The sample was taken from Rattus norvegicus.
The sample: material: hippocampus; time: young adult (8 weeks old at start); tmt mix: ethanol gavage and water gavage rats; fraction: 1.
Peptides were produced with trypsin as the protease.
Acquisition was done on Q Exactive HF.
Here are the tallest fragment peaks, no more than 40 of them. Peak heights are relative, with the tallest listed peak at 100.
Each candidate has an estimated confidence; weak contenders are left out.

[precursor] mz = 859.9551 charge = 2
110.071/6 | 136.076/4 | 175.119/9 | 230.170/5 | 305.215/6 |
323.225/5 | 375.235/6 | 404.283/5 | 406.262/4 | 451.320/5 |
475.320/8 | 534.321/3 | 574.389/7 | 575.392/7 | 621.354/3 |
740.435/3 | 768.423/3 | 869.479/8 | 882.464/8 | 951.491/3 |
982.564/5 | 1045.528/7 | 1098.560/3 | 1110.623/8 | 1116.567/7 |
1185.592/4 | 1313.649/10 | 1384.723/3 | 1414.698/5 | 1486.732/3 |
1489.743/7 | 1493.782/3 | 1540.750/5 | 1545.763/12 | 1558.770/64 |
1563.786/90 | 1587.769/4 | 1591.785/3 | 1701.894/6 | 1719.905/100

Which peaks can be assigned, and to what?
y_1 +R at 175.119, y_3 +SI at 375.235, y_8 at 951.491, y_9 +F at 1098.560, y_10 +S at 1185.592, y_12 +GA at 1313.649, b_1 +(+304.21)-T at 406.262, b_3 +GA at 534.321, b_4 +S at 621.354, b_5 +F at 768.423, b_6 +N at 882.464, b_7 +Y at 1045.528, b_8 +A at 1116.567, imm Y at 136.076, whole tag at 305.215

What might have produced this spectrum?
(+304.21)-TGASFNYAVESIR
Assignment confidence: very strong
Alternative assignments: -

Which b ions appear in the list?
b1, b3, b4, b5, b6, b7 and b8.